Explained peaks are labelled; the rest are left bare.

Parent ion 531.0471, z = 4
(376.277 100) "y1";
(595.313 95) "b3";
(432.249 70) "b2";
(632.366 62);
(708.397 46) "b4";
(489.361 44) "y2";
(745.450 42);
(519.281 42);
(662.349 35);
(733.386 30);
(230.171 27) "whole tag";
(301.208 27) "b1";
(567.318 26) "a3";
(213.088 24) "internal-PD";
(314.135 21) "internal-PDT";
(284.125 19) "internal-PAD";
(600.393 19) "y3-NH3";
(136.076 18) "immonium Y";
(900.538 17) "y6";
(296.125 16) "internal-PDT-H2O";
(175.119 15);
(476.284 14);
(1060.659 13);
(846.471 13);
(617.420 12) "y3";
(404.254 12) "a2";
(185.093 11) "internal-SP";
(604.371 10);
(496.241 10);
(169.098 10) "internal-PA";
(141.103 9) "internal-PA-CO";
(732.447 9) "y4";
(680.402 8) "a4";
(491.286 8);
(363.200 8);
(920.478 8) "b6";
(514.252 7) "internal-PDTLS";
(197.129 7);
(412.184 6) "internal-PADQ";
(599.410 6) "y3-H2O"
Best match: (+229.16)-AMYLPDTLSPADQLK(+229.16), near certain, 99%
Calculated monoisotopic mass: 2120.1593 Da | Bonds covered: 10 of 14 | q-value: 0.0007 | Protein: Mitochondrial proton/calcium exchanger protein (LETM1, O95202) | Protein positions: 420-434 | Observed mass: 2120.159 Da

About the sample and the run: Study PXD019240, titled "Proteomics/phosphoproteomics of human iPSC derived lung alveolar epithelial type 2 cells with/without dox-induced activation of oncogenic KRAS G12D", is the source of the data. Source species: Homo sapiens. Experimental condition: strain: iPSC line with NKX2-1 GFP and SFTPC tdTomato reporters; material: iPSC-derived alveolar epithelial type 2 cells; genotype: doxycycline-inducible KRAS G12D in AAVS1; extract: whole proteome; tmt mix: doxycycline vs vehicle. Digestion: trypsin. Source instrument: Q Exactive HF-X. The software merged each recognised isotope cluster into one peak at charge 1.